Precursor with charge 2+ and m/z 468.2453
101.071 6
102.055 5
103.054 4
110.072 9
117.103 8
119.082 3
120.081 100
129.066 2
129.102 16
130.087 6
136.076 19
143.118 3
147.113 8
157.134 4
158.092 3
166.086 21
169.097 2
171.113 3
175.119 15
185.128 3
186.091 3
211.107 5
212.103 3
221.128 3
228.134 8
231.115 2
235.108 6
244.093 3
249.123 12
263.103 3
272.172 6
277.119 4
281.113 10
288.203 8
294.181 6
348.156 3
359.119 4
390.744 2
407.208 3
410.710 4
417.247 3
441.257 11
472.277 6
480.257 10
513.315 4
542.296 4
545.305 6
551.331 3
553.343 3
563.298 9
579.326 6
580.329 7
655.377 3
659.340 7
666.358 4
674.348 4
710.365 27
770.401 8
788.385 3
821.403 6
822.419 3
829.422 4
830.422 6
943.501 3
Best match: KVEQGLDF
Posterior probability: 40%
Not ruled out: none in contention
Measured neutral mass: 934.476 Da
Annotated peaks:
166.086: y1
281.113: y2
542.296: b5
655.377: b6
770.401: b7
263.103: y2-18
101.071: immonium Q
102.055: immonium E
120.081: immonium F

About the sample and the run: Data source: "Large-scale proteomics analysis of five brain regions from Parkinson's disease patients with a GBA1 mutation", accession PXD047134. This sample is of Homo sapiens origin. Sample conditions: material: brain tissue; clinical group: idiopathic Parkinson's disease. The proteins underwent trypsin digestion. MS instrument: Q Exactive HF | fragmentation: HCD.